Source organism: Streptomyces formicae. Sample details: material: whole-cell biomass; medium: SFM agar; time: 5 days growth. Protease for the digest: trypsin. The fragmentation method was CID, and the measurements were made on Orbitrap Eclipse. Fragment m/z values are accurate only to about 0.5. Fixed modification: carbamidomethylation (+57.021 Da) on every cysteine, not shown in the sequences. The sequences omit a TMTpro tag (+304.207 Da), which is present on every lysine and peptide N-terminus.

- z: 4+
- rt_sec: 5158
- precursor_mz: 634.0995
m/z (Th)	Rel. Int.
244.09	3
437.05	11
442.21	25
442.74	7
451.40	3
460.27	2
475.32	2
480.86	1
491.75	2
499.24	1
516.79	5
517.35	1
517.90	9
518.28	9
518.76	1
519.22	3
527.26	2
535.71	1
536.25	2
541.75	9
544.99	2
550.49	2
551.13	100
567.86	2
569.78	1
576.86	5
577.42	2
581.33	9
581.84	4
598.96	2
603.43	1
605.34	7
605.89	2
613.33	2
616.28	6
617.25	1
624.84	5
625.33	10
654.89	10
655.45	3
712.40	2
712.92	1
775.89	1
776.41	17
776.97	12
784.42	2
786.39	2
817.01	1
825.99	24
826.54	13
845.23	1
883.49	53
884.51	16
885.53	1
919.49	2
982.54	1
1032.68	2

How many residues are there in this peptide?
Its length is 20 residues.

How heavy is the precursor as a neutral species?
The calculation (m/z − 1.00728) × 4 returns 2532.369 Da.

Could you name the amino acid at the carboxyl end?
R = arginine.

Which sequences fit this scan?
1. HQVALSIVGVDQVPGLDYYR (0.99)

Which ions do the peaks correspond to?
883.49 (y(7)), 442.21 (b(1)), 825.99 (b(13)^2+), 776.41 (b(12)^2+), 884.51 (y(7) isotope), 654.89 (b(10)^2+), 616.28 (y(4)), 576.86 (b(8)^2+), 613.33 (y(10)^2+), 491.75 (y(8)^2+), 617.25 (y(4) isotope)

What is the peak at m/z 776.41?
That's b(12)^2+ at m/z 776.41, in other words the first 12 residues (HQVALSIVGVDQ), charge 2+.